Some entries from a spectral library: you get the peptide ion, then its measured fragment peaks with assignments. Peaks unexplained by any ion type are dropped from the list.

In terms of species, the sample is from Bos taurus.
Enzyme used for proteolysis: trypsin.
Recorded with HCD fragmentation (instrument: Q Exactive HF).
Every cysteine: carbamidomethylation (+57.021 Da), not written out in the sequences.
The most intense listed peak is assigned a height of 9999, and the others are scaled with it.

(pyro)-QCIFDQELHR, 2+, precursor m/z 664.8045
    175.119 = 9999 [y1]
    272.071 = 8641 [b2]
    797.389 = 8592 [y6]
    944.456 = 8219 [y7]
    110.072 = 7377 [immonium H]
    682.361 = 5253 [y5]
    120.081 = 3948 [immonium F]
    385.155 = 3752 [b3]
    554.306 = 3028 [y4]
    312.180 = 2972 [y2]
    425.265 = 2708 [y3]
    357.160 = 2510 [a3]
Certainty: 99%

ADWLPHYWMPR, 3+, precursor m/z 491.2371
    752.355 = 9999 [y5]
    986.465 = 8803 [y7]
    445.210 = 7909 [y6(2+)]
    159.091 = 6782 [immonium W]
    235.119 = 6425 [internal PH]
    493.737 = 5888 [y7(2+)]
    589.290 = 5385 [y4]
    272.175 = 5131 [y2]
    889.412 = 3593 [y6]
    255.147 = 3457 [y2-17]
    159.076 = 3325 [a2]
    110.071 = 3064 [immonium H]
    175.119 = 2536 [y1]
    302.113 = 2278 [internal DW]
    274.120 = 2008 [internal DW-28]
    187.071 = 1793 [b2]
    403.213 = 1572 [y3]
    136.076 = 1238 [immonium Y]
    207.125 = 1203 [internal PH-28]
    301.128 = 937 [internal HY]
Certainty: 99%